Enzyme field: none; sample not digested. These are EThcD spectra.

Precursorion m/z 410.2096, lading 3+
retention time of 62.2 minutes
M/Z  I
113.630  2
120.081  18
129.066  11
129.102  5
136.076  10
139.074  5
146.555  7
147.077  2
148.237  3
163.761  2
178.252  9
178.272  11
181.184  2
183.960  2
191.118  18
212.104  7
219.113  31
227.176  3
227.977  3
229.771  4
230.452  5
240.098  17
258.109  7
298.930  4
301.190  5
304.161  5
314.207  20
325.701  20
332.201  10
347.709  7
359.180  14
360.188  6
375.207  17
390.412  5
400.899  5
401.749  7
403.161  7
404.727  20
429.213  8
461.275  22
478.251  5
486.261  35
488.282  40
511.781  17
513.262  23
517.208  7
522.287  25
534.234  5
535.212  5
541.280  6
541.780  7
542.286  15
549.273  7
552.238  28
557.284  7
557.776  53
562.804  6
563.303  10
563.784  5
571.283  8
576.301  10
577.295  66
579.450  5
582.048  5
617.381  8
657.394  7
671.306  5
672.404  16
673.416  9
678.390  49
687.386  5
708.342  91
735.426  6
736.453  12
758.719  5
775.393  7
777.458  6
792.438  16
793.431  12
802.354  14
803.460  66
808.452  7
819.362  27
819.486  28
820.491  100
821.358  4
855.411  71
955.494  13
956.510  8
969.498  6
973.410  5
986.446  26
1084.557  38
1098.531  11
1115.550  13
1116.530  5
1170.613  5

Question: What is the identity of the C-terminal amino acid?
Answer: Leucine or isoleucine [L/I].

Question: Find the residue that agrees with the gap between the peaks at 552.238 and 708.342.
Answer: The gap amounts to 156.104; the matching residue is arginine (R) at residue mass 156.101.

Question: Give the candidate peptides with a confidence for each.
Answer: EQYNRFMKL
Confidence: near certain, 99%
Also possible: nothing close

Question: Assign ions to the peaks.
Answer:
347.709 → y5++
808.452 → y6
404.727 → y6++
486.261 → y7++
522.287 → z4
678.390 → z5
792.438 → z6
955.494 → z7
478.251 → z7++
542.286 → z8++
258.109 → b2
535.212 → b4
549.273 → b8++
147.077 → c1
552.238 → c4
708.342 → c5
855.411 → c6
986.446 → c7
557.776 → c8++
541.780 → y8-NH3++
1084.557 → z8+H
240.098 → b2-H2O
403.161 → b3-H2O
517.208 → b4-H2O
821.358 → b6-NH3
120.081 → imm F
136.076 → imm Y

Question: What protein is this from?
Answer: Zinc finger C3H1 domain-containing protein (ZFC3H1, O60293), residues 483 to 491.